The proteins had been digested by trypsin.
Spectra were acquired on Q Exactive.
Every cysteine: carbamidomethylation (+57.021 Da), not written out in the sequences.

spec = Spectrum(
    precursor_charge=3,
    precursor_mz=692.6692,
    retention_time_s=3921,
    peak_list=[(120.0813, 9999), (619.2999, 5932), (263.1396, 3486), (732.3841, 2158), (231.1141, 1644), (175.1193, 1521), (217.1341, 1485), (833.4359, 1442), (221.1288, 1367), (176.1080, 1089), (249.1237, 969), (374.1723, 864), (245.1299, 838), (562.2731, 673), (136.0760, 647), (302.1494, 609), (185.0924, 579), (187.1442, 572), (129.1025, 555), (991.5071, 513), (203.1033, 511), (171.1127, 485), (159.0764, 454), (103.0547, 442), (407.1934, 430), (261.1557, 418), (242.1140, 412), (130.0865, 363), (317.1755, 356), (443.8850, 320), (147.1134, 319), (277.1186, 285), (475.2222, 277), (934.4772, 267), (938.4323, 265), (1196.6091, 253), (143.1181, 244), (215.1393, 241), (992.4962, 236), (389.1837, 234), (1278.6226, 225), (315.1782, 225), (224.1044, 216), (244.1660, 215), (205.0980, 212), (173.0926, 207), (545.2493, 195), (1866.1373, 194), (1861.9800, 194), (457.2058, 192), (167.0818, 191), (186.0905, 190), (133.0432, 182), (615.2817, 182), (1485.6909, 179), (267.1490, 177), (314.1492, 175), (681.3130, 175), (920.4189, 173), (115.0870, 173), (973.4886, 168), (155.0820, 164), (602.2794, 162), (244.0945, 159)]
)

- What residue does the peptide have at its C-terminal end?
  It is arginine (R).

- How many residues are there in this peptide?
  The peptide has 19 residues.

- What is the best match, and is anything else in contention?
  FTASPFETGFGTTIGNCLR, 99%

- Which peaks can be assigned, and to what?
  120.08  imm F
133.04  imm C(cam)
143.12  internal IG-28
155.08  internal TA-18
159.08  internal AS
167.08  internal SP-18
171.11  internal IG
173.09  internal TA
175.12  y1
185.09  internal SP
187.14  internal TI-28
203.10  internal TT
205.10  internal GF
215.14  internal TI
217.13  internal PF-28
221.13  a2
231.11  b2-18
245.13  internal PF
249.12  b2
277.12  internal FE
302.15  b3-18
374.17  internal PFE
389.18  b4-18
407.19  b4
475.22  internal PFET
545.25  y4-17
562.27  y4
602.28  y5-17
619.30  y5
732.38  y6
833.44  y7
920.42  b9-18
934.48  y8
938.43  b9
973.49  y9-18
991.51  y9
1278.62  y12-18